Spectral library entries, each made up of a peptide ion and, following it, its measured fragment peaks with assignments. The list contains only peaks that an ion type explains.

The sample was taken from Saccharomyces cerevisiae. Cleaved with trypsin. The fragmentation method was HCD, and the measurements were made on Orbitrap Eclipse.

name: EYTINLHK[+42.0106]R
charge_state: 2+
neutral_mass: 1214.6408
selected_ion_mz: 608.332
masses: [126.092,136.076,175.120,187.145,200.140,215.140,228.135,265.119,275.104,293.115,328.199,329.183,345.226,355.210,376.152,394.162,403.240,411.752,453.271,462.277,465.258,482.285,489.236,535.300,543.808,595.370,599.324,603.279,692.386,709.412,716.363,805.470,822.496,906.520,923.544,1086.609]
heights: [0.071,0.090,0.152,0.139,0.020,0.038,0.050,0.530,0.105,0.177,0.017,0.048,0.180,0.122,0.266,0.143,0.018,0.103,0.046,0.190,0.032,0.457,0.062,0.031,0.065,0.318,0.232,0.025,0.107,1.000,0.025,0.028,0.404,0.049,0.553,0.020]
annotation: ["Imm-K(ac)-NH3","Imm-Y","y1","internal TI-CO","internal IN-CO","internal TI","internal IN","a2","b2-H2O","b2","y2-NH3","internal TIN","y2","y5^2+","b3-H2O","b3","y6-NH3^2+","y6^2+","y7-H2O^2+","y7^2+","y3-NH3","y3","b4-H2O","y8-NH3^2+","y8^2+","y4","precursor-H2O^2+","b5-H2O","y5-NH3","y5","b6-H2O","y6-NH3","y6","y7-NH3","y7","y8"]
Confidence: 0.99